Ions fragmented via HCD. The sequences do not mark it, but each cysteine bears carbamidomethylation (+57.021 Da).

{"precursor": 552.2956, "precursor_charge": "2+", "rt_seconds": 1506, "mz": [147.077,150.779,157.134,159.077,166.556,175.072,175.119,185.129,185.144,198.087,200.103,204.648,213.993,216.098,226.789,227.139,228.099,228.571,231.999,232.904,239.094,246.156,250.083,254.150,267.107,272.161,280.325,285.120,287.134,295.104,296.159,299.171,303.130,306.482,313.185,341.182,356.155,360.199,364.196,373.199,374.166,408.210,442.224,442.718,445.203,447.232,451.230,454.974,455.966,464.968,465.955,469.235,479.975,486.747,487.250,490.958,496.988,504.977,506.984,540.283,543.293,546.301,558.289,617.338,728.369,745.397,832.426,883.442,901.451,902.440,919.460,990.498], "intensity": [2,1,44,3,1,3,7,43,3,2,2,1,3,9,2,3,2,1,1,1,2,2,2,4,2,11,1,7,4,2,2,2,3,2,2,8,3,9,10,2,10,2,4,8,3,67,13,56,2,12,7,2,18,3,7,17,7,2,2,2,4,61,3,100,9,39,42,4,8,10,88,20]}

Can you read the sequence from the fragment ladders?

A neutral mass of 1102.577 Da follows from the precursor at m/z 552.2956 with charge 2+.

y ladder as read from the C-terminus, with water plus a proton (19.018) as the base:
y1 175.119: +156.101 = R
y2 246.156: +71.037 = A
y3 360.199: +114.043 = N
y4 447.232: +87.033 = S
y5 546.301: +99.069 = V
y6 617.338: +71.037 = A
y7 745.397: +128.059 = Q
y8 832.426: +87.029 = S
y9 919.460: +87.034 = S
y10 990.498: +71.038 = A
How far from the last y ion to MH+? 113.09 = L/I

b ladder, starting at 1.007 for a proton, read from the N-terminus:
b2 185.129: +184.122 = a gap that could be A + L/I
b3 272.161: +87.032 = S
b5 487.250: +215.089 = a gap that could be N + T, or Q + S
b6 558.289: +71.039 = A

The matching peptide is LASSQAVSNAR; 1102.573 Da is its calculated mass. Note that the steps do not separate L from I.

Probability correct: 99%
Assigned peaks: {"int(SS-28)": 147.077, "a2": 157.134, "int(AS)": 159.077, "int(SS)": 175.072, "y1": 175.119, "b2": 185.129, "int(SQ-18)": 198.087, "int(QA)": 200.103, "int(SQ)": 216.098, "y2": 246.156, "b3-18": 254.150, "b3": 272.161, "int(SSQ-18)": 285.120, "int(SQA)": 287.134, "int(QAV)": 299.171, "int(SSQ)": 303.130, "b4-18": 341.182, "y3": 360.199, "y7-18^2+": 364.196, "y7^2+": 373.199, "int(ASSQ)": 374.166, "y4": 447.232, "y9-18^2+": 451.230, "y10-18^2+": 486.747, "b5": 487.250, "b6-18": 540.283, "prec-18^2+": 543.293, "y5": 546.301, "b6": 558.289, "y6": 617.338, "y7-17": 728.369, "y7": 745.397, "y8": 832.426, "y9-18": 901.451, "y9-17": 902.440, "y9": 919.460, "y10": 990.498}